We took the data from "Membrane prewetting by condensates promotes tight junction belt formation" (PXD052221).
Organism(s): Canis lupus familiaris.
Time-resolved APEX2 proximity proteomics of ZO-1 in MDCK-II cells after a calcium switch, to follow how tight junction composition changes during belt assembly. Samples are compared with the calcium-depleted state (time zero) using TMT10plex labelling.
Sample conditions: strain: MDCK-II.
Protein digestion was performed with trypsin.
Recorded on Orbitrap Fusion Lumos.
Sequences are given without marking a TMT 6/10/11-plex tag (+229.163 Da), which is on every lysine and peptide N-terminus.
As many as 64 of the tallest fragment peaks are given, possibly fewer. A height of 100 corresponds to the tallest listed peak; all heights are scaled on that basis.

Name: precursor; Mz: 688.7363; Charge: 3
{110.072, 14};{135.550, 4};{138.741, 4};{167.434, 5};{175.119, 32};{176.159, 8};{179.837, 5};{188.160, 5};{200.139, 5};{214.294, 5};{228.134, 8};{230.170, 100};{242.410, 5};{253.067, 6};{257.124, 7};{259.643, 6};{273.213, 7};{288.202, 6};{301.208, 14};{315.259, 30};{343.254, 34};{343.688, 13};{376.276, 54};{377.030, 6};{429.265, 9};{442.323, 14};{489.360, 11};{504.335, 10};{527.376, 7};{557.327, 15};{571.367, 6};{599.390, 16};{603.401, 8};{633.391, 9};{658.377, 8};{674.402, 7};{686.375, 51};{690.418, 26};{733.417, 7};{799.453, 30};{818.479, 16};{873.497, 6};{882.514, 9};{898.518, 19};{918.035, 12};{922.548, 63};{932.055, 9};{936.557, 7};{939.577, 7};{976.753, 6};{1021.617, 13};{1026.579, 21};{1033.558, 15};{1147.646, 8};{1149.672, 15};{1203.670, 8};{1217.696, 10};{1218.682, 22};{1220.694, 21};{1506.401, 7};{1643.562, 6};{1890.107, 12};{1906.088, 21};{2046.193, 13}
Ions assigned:
y1: 175.119
y5: 599.390
y8: 939.577
y11^2+: 633.391
y14^2+: 818.479
y15^2+: 882.514
b1: 301.208
b2: 429.265
b3: 557.327
b4: 686.375
b5: 799.453
b6: 898.518
b7: 1026.579
b11^2+: 733.417
b15: 1890.107
y8-NH3: 922.548
y9-NH3: 1021.617
y10-NH3: 1149.672
y15-H2O^2+: 873.497
b15-H2O^2+: 936.557
a1: 273.213
a4: 658.377
whole tag: 230.170
Call: AQQELVQVPSRPLLTR (90%)
Mods: only the fixed ones | Monoisotopic mass: 2063.2054 Da | Precursor mass error: -8.9 ppm | Matched intensity: 51% | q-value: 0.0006 | Precursor neutral mass: 2063.187 Da | Cleavage: one end was not made by the enzyme